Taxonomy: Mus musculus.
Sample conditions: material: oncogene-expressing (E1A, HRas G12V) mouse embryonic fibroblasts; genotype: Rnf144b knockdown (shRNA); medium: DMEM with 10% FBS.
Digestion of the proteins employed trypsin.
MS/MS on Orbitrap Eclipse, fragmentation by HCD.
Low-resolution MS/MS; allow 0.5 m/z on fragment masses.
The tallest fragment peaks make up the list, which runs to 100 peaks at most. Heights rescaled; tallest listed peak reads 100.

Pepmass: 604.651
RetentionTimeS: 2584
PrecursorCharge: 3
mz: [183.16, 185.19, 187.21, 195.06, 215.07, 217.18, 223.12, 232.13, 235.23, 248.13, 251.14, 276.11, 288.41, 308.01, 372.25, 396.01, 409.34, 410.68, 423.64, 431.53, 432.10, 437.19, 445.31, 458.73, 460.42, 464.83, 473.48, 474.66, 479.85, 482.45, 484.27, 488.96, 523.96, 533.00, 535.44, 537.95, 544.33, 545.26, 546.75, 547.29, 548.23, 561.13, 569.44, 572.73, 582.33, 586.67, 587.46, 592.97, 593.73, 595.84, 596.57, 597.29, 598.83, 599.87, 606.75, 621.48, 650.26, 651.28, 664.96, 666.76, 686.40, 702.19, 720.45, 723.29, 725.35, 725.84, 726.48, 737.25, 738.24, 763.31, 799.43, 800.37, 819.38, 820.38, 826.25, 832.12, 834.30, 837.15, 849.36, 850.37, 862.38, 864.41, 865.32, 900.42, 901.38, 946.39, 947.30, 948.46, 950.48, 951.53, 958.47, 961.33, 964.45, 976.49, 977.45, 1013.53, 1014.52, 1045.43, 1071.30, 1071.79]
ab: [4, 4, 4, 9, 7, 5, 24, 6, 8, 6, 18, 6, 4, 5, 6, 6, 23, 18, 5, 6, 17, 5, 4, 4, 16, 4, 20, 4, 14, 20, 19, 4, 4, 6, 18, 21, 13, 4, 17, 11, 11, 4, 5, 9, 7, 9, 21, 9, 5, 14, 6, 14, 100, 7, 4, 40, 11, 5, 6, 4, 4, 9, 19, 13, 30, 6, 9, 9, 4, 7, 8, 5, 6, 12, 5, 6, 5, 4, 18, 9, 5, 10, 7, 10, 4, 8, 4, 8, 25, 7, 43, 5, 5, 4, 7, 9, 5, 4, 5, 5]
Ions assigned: 409.34 -> y(3) +AYR, 621.48 -> y(5) +PD, 720.45 -> y(6) +V, 849.36 -> y(7) +E, 950.48 -> y(8) +T, 544.33 -> y(9) 2+ +H, 664.96 -> y(11) 2+ +LQ, 484.27 -> b(4), 597.29 -> b(5) +L, 725.35 -> b(6) +Q, 862.38 -> b(7) +H, 432.10 -> b(7) 2+, 482.45 -> b(8) 2+ +T, 535.44 -> y(9)-H2O 2+, 473.48 -> b(8)-H2O 2+, 537.95 -> b(9)-H2O 2+, 587.46 -> b(10)-H2O 2+, 546.75 -> b(9) 2+ or b(14) 3+, 598.83 -> p-H2O 3+, 850.37 -> y(7) isotope, 951.53 -> y(8) isotope
Putative peptide: RIVDLQHTEVPDAYR
Posterior probability: 99%
Lower-ranked matches: none in contention
PTMs: none; Theoretical neutral mass: 1810.9326 Da; Share of listed intensity explained: 44%; Cleavages seen: 8 of 14; Source protein: Protein NATD1 (Natd1, Q9DBW3); Location: 48-62; Order taken from the database: R1-D4, P11-D12, A13-R15